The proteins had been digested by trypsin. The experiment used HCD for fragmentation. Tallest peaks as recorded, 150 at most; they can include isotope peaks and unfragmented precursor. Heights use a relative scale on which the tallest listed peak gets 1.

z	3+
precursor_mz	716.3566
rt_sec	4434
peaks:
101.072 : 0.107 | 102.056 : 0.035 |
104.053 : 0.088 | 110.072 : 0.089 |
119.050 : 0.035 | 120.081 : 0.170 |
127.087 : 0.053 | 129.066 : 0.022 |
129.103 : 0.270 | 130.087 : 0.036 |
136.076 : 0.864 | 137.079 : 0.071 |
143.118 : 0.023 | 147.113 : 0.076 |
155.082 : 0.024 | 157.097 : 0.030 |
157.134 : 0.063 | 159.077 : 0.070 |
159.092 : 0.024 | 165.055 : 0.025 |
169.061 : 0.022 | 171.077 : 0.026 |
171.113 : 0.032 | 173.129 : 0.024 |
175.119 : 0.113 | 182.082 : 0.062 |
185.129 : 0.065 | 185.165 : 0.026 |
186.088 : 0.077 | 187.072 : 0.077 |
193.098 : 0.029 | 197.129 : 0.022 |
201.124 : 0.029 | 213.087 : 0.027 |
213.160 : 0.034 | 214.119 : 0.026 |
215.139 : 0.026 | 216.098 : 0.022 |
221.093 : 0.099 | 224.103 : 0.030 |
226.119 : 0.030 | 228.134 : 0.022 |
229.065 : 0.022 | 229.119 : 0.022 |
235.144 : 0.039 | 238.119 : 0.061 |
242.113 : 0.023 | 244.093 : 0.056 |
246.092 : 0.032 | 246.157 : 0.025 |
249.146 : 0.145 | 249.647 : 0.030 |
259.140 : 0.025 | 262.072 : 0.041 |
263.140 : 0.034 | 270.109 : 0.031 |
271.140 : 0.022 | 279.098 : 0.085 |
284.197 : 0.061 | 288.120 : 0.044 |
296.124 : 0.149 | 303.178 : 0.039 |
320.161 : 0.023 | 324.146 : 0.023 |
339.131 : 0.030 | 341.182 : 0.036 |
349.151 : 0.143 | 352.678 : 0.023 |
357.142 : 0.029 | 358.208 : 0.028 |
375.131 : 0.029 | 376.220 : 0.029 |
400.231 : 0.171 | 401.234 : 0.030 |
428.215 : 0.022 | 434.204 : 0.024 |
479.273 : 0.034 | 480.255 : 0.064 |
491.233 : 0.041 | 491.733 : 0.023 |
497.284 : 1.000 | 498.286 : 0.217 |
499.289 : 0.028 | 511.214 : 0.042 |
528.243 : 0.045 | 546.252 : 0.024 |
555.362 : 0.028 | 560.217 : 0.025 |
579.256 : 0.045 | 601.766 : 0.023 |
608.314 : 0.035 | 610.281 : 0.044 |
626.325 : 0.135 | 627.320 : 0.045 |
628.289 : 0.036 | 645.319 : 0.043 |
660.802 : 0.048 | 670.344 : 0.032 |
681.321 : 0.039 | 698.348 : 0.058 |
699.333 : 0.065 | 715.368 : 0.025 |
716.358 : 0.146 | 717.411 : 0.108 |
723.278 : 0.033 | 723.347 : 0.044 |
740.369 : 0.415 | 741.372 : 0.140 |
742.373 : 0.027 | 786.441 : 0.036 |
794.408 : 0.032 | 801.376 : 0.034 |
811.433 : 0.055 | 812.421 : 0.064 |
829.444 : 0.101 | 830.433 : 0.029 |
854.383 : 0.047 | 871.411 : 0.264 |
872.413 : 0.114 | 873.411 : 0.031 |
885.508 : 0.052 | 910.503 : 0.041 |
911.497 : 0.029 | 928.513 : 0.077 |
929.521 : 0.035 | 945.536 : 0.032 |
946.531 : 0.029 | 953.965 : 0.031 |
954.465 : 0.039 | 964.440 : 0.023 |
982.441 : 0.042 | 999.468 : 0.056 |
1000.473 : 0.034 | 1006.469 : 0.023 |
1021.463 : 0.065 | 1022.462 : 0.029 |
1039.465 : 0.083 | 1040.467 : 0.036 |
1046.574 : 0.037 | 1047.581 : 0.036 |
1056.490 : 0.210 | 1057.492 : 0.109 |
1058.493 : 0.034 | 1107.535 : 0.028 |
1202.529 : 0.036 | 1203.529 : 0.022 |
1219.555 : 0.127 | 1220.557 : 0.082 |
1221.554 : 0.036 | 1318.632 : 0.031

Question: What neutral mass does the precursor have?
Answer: By the relation M = (m/z − 1.00728) × 3, M is 2146.048 Da.

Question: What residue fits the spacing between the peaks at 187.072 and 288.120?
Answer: Between the peaks lies a gap of 101.048, matching threonine (T), for which the residue mass is 101.048.

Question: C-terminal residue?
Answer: Arginine, written R.

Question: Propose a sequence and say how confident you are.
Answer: DATSK(+43.01)VALVYGQMNEPPGAR
Conf.: probable
Runners-up: none

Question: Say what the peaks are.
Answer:
Imm-Q 101.07
Imm-E 102.06
Imm-M 104.05
internal PG-CO 127.09
internal GA 129.07
Imm-Y 136.08
Imm-Y 13C 137.08
internal VA-CO 143.12
internal PG 155.08
internal AL-CO 157.13
a(2) 159.08
b(2)-H2O 169.06
internal VA 171.11
y(1) 175.12
internal AL 185.13
internal LV-CO 185.17
internal GQ 186.09
b(2) 187.07
internal YG-CO 193.10
internal LV 213.16
internal NE-CO 216.10
internal YG 221.09
internal PGA 226.12
internal VY-CO 235.14
internal NE 244.09
internal MN 246.09
y(2) 246.16
y(5)^2 249.15
y(5)^2 13C 249.65
internal SK(+43.01) 259.14
internal VY 263.14
b(3)-H2O 270.11
internal VAL 284.20
b(3) 288.12
y(3) 303.18
internal VYG 320.16
internal YGQ 349.15
b(4)-H2O 357.14
internal SK(+43.01)V 358.21
internal MNE 375.13
y(4) 400.23
y(4) 13C 401.23
y(5)-NH3 480.26
y(9)-H2O^2 491.23
y(9)-H2O^2 13C 491.73
y(5) 497.28
y(5) 13C 498.29
y(5) 13C2 499.29
b(5)-H2O 528.24
b(5) 546.25
y(11)-NH3^2 601.77
y(6)-H2O 608.31
y(11)^2 610.28
y(6) 626.33
b(6)-NH3 628.29
b(6) 645.32
b(7)-H2O 698.35
b(7)-NH3 699.33
precursor^3 716.36
y(7)-NH3 723.35
y(7) 740.37
y(7) 13C 741.37
y(7) 13C2 742.37
b(8)-H2O 811.43
b(8)-NH3 812.42
b(8) 829.44
y(8)-NH3 854.38
y(8) 871.41
y(8) 13C 872.41
y(8) 13C2 873.41
b(9)-H2O 910.50
b(9) 928.51
b(9) 13C 929.52
y(9)-NH3 982.44
y(9) 999.47
y(9) 13C 1000.47
y(10)-NH3 1039.47
y(10)-NH3 13C 1040.47
y(10) 1056.49
y(10) 13C 1057.49
y(10) 13C2 1058.49
y(11)-NH3 1202.53
y(11)-NH3 13C 1203.53
y(11) 1219.56
y(11) 13C 1220.56
y(11) 13C2 1221.55
y(12) 1318.63